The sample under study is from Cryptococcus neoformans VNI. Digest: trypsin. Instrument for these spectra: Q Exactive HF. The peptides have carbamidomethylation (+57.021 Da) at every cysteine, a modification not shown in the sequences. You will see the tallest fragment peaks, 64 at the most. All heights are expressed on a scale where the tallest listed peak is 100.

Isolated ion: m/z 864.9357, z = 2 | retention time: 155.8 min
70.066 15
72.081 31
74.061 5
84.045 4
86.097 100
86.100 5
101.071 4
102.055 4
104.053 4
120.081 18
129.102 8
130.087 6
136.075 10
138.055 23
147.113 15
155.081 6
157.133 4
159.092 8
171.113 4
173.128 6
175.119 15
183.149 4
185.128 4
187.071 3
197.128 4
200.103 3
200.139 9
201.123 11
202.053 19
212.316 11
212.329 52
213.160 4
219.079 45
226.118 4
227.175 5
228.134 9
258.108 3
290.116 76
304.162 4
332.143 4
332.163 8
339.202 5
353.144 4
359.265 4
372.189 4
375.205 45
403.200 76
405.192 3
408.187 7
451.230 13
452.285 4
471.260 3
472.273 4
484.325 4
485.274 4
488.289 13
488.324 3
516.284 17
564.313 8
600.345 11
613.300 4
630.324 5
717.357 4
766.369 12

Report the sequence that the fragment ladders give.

A neutral mass of 1727.857 Da follows from the precursor at m/z 864.9357 with charge 2+.

y series, read from the C-terminus, starting from water plus a proton (19.018):
y1 175.119: +156.101 = R
y2 304.162: +129.043 = E
y3 451.230: +147.068 = F
y4 564.313: +113.083 = L/I
y6 766.369: +202.056 = maybe D + S; order not shown
The last y ion falls 962.50 short of MH+, which corresponds to a stretch that the mass alone does not identify

In the b series, reading runs from the N-terminus and begins at a proton (1.007):
b2 219.079: +218.072 = maybe A + M(+15.99), or M + S; order not shown
b3 290.116: +71.037 = A
b4 403.200: +113.084 = L/I
b5 516.284: +113.084 = L/I
b6 630.324: +114.040 = N
b7 717.357: +87.033 = S

Between the cleavages of b 717.357 and y 766.369, by the precursor mass: 246.15 = maybe F + V; order not shown

These steps get as far as [gap 218.072]ALLNS[gap 246.15][gap 202.056]LFER, leaving the gaps open. Mass does not tell L from I, so L stands for either.

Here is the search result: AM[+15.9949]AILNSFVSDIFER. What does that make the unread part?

Gap 218.072 -> AM[+15.9949] (218.073)
Gap 246.15 -> FV (246.137)
Gap 202.056 -> SD (202.059)
The whole peptide comes to 1727.855 Da, against 1727.857 measured.

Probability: 99%
Annotation:
175.12: y1
304.16: y2
451.23: y3
564.31: y4
766.37: y6
219.08: b2
290.12: b3
403.20: b4
516.28: b5
630.32: b6
717.36: b7
155.08: b2-CH4SO
226.12: b3-CH4SO
339.20: b4-CH4SO
452.29: b5-CH4SO
613.30: b6-NH3
375.21: a4
488.29: a5
157.13: int(AI-CO)
185.13: int(AI)
200.14: int(LN-CO)
227.18: int(IL)
228.13: int(LN)
332.16: int(M[+15.9949]AI)
72.08: imm(V)
84.05: imm(E-H2O)
86.10: imm(L/I)
102.06: imm(E)
104.05: imm(M)
120.08: imm(F)